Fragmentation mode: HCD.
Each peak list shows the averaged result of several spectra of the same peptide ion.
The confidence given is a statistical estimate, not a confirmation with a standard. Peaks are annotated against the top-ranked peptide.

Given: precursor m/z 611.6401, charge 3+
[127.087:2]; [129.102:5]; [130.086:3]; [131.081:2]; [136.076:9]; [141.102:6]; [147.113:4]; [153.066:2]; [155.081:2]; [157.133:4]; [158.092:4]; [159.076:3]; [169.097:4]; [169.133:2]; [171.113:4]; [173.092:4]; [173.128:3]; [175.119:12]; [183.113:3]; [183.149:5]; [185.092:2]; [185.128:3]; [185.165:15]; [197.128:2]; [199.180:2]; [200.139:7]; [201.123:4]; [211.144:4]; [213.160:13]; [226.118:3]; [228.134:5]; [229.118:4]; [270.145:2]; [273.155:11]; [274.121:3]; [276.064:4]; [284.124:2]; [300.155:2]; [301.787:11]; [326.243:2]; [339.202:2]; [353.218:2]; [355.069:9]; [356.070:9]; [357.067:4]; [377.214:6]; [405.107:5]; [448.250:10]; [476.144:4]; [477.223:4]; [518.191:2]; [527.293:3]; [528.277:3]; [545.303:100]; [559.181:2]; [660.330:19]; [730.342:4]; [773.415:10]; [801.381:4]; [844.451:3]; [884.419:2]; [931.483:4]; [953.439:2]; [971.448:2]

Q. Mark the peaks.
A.
int. SA-28: 131.081
int. PA-28: 141.102
int. AT-18: 155.081
int. AL-28: 157.133
y1-17: 158.092
int. SA: 159.076
int. PA: 169.097
int. AT: 173.092
y1: 175.119
int. AL: 185.128
a2: 185.165
int. LD-28: 201.123
b2: 213.160
int. LD: 229.118
int. PAT: 270.145
y5(2+): 273.155
int. LC[Carbamidomethyl]: 274.121
int. C[Carbamidomethyl]D: 276.064
int. DPA: 284.124
int. ALD: 300.155
b3: 326.243
y3: 377.214
int. C[Carbamidomethyl]DE: 405.107
y4: 448.250
int. C[Carbamidomethyl]DEA: 476.144
int. LC[Carbamidomethyl]DE: 518.191
y5-18: 527.293
y5-17: 528.277
y5: 545.303
y6: 660.330
b6: 730.342
y7: 773.415
b7: 801.381
y8: 844.451
b8-18: 884.419
y9: 931.483
b9-18: 971.448

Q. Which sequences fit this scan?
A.
- VLLC[Carbamidomethyl]DEATSALDPATTR, almost certain, 99%